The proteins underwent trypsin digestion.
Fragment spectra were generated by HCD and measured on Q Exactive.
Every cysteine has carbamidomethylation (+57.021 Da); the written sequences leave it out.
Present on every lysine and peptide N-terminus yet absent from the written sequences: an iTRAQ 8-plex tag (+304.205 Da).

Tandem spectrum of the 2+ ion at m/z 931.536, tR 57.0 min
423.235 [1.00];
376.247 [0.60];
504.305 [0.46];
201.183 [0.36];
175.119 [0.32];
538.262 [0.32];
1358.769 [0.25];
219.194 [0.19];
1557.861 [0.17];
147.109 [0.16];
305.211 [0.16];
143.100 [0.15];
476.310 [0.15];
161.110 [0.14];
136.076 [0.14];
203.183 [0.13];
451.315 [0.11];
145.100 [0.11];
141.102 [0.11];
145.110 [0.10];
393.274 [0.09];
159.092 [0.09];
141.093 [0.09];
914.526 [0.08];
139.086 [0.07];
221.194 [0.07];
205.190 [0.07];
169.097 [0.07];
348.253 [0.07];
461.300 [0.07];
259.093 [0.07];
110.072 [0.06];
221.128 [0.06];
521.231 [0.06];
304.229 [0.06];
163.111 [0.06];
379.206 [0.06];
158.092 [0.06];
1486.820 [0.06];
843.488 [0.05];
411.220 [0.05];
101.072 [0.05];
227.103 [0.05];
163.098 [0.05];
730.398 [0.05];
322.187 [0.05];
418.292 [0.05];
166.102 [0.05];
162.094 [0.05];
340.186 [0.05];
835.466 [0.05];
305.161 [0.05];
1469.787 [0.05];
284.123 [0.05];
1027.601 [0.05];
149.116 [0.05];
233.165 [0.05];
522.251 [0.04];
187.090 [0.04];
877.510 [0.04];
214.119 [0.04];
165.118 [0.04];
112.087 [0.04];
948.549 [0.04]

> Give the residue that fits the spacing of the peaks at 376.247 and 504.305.
A residue mass of 128.059, that of glutamine (Q), matches the observed gap of 128.058.

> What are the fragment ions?
423.235	y3
376.247	b1
504.305	b2
175.119	y1
538.262	y4
1358.769	y12
305.211	cleaved tag
476.310	a2
914.526	b6
348.253	a1
521.231	y4-NH3
158.092	y1-NH3
1486.820	y13
843.488	b5
411.220	internal PELA
101.072	immonium Q
227.103	internal PE
730.398	b4
322.187	y2
340.186	internal PEL
835.466	y7
305.161	y2-NH3
1469.787	y13-NH3
1027.601	b7
112.087	immonium R-NH3
948.549	y8

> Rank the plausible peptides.
1) AQPELAILAIN(+0.98)TFR 99%

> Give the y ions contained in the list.
y1, y2, y3, y4, y7, y8, y12 and y13.

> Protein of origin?
Clathrin/coatomer adaptor adaptin-like N-terminal domain-containing protein (PCOR1329_LOCUS1868, A0ABN9PH44, Prorocentrum cordatum), residues 85 to 98.